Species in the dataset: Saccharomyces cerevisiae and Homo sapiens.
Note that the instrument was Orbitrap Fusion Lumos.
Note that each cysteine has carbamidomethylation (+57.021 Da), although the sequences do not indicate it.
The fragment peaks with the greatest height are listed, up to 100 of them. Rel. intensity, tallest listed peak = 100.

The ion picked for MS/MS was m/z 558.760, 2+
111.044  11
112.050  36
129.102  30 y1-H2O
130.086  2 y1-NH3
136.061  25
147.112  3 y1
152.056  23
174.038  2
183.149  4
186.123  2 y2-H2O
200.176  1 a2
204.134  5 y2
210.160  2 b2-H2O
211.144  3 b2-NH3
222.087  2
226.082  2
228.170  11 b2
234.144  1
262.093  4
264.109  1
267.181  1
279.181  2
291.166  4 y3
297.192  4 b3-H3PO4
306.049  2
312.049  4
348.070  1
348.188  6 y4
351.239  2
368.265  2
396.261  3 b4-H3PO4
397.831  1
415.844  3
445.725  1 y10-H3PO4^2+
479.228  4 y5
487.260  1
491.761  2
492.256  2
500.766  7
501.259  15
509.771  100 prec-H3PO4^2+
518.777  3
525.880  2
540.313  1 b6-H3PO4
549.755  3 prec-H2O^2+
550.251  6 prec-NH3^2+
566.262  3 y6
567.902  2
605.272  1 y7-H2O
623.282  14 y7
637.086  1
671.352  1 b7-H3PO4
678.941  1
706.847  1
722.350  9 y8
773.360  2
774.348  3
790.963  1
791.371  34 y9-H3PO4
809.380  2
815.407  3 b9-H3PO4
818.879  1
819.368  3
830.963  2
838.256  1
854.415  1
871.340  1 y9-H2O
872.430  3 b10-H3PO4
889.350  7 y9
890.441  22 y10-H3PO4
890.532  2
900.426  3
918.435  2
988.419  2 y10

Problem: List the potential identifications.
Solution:
- KVS(+79.97)VGSMGSGK [99%]